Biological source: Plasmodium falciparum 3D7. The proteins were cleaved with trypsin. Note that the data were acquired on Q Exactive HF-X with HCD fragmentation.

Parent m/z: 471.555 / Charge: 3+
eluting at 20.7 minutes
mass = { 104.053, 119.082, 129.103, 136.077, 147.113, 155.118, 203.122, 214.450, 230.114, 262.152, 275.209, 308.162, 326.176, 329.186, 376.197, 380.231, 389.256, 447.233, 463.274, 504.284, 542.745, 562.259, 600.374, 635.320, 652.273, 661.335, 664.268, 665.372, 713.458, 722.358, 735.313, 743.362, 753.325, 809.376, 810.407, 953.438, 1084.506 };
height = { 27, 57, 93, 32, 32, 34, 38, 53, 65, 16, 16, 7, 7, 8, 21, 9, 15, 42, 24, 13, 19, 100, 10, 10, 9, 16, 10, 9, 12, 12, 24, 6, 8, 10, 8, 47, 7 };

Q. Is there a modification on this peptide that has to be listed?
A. None to report.

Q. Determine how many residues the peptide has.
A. It has 13 residues.

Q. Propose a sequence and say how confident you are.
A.
* TQVMGSSSMDKNK (99%)

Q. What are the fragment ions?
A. 104.053 immonium M, 129.103 y(1)-H2O, 147.113 y(1), 230.114 b(2), 329.186 b(3), 389.256 y(3), 504.284 y(4), 542.745 y(10)²⁺, 635.320 y(5), 722.358 y(6), 809.376 y(7), 953.438 y(9)